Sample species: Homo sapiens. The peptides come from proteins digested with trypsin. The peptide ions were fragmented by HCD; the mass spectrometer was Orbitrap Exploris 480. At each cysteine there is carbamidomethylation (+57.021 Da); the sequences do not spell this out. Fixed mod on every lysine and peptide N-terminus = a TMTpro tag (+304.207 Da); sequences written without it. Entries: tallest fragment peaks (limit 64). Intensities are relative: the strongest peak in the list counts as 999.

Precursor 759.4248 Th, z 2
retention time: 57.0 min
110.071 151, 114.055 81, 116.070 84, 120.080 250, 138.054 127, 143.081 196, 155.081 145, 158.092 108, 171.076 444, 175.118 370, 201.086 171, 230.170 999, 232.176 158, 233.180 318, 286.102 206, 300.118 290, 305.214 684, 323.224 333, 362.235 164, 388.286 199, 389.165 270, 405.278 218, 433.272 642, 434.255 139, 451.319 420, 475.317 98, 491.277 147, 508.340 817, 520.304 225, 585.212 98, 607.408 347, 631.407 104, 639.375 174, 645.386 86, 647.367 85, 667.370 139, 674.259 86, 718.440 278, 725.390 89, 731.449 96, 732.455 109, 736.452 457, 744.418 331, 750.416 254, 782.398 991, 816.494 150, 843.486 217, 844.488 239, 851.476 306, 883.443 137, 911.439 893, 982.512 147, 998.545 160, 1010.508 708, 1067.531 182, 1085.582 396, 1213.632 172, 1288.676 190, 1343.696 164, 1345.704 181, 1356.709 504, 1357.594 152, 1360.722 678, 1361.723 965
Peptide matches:
- QSFN[Deamidated]EVGK	0.99
PTMs: deamidation on N4; Molecular formula: C55[13C]14H110N12[15N]4O21; Mass error: -2.1 ppm; Intensity explained: 47%; Backbone bonds with an ion: 7 of 7; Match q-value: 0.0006; Species: Homo sapiens; Residues the ladder does not order: none
Peaks accounted for: 120.080 -> imm(F) | 305.214 -> whole tag | 405.278 -> a1 | 433.272 -> b1 | 451.319 -> y1 | 508.340 -> y2 | 520.304 -> b2 | 607.408 -> y3 | 639.375 -> a3 | 667.370 -> b3 | 718.440 -> y4-H2O | 736.452 -> y4 | 750.416 -> prec-H2O²⁺ | 782.398 -> b4 | 851.476 -> y5 | 883.443 -> a5 | 911.439 -> b5 | 982.512 -> a6 | 998.545 -> y6 | 1010.508 -> b6 | 1067.531 -> b7 | 1085.582 -> y7